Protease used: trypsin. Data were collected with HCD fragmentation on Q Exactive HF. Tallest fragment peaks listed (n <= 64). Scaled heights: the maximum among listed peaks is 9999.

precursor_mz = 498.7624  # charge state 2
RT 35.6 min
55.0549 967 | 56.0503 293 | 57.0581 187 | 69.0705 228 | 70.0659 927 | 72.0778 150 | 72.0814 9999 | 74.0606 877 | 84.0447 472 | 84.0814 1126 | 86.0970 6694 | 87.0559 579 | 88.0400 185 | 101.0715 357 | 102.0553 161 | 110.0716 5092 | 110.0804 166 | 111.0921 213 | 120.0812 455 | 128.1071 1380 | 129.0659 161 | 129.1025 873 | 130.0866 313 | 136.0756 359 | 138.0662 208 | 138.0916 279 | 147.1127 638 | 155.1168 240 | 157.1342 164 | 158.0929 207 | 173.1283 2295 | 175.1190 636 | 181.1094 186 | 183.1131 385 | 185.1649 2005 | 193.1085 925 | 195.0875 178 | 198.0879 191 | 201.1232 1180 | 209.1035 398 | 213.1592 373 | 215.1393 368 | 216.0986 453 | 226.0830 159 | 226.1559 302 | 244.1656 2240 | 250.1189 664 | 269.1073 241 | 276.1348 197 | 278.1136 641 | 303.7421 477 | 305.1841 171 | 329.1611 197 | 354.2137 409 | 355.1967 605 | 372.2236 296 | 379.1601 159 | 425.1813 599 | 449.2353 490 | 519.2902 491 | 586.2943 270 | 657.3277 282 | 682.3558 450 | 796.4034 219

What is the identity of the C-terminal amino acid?
Lysine, K.

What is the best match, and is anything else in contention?
VTNYFQPK
ID confidence: 0.99
Alternative assignments: none found

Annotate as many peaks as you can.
{"immonium V": 72.0814, "a2": 173.1283, "y2": 244.1656, "b2": 201.1232, "immonium K-NH3": 84.0814, "immonium P": 70.0659, "immonium T": 74.0606, "y1-H2O": 129.1025, "NY-CO internal": 250.1189, "NY internal": 278.1136, "y1": 147.1127, "y3-NH3": 355.1967, "NYF internal": 425.1813, "immonium N": 87.0559, "y4": 519.2902, "immonium Q-NH3": 84.0447, "immonium F": 120.0812, "TN internal": 216.0986, "y5": 682.3558, "y3-H2O": 354.2137, "b2-H2O": 183.1131, "immonium Y": 136.0756, "immonium Q": 101.0715, "y1-NH3": 130.0866, "y2-H2O": 226.1559, "y3": 372.2236, "y6": 796.4034, "FQ internal": 276.1348, "TN-H2O internal": 198.0879, "TNY internal": 379.1601}

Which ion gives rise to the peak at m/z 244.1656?
The ion at m/z 244.1656 is y2, corresponding to the last 2 residues (PK), charge 1+.

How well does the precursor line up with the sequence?
The theoretical value, m/z 498.7611, yields a relative error of +2.6 ppm.

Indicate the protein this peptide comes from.
Zinc-type alcohol dehydrogenase-like protein (R53137_KAKDMLNK_00629, A0ABM9MSJ7), residues 10 to 17 (not unique: other genes encoding it, 1).

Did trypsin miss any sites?
None.